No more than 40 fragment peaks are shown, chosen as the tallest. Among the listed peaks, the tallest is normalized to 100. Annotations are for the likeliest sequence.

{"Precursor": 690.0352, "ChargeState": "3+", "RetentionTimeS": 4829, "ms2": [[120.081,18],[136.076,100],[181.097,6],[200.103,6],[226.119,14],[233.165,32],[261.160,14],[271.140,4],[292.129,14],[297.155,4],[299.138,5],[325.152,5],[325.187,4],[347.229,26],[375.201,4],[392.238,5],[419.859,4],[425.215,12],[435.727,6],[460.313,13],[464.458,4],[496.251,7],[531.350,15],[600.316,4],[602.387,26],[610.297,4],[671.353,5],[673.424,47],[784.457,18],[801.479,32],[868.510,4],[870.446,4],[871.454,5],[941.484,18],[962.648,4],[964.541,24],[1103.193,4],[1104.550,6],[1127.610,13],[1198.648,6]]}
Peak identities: y3 at 347.229, y4 at 460.313, y5 at 531.350, y6 at 602.387, y7 at 673.424, y8 at 801.479, y9 at 964.541, y10 at 1127.610, y11 at 1198.648, b2 at 261.160, b3 at 375.201, b5 at 600.316, b6 at 671.353, b8 at 870.446, b9 at 941.484, b10 at 1104.550, y8-NH3 at 784.457, y8-H2O++ at 392.238, a2 at 233.165, internal-QA at 200.103, internal-PQ at 226.119, internal-AQA at 271.140, internal-YQ at 292.129, internal-PQA at 297.155, internal-LNP at 325.187, internal-PQAQ at 425.215, internal-PQAQA at 496.251, imm. F at 120.081, imm. Y at 136.076
Putative peptide: FLNPQAQAAYYQAAAISLK
Confidence: 99%
Modifications: none | Precursor error: +2.3 ppm | Share of listed intensity explained: 91% | Bond coverage: 13 of 18 | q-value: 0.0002 | Source protein: Porin domain-containing protein (THSYN_28225, A0A2K8UHC5) | Location: 47-65

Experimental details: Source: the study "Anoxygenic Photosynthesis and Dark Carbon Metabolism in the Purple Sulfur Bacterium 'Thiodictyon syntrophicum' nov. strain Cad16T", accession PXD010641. The sample comes from Candidatus Thiodictyon syntrophicum str. Cad16. Cell pellets lysed in sodium deoxycholate, sonicated, digested with iST kit; nanoLC C18 column, Q Exactive DDA, label-free quantification with MaxQuant. Sample details: strain: Cad16T; genome: GCA_002813775.1; material: cells from in situ dialysis bag culture; medium: autotrophic Pfennig's medium II; setting: Lake Cadagno chemocline, in situ. Proteins were subjected to digestion with trypsin. Fragmentation by HCD; spectra measured on Q Exactive.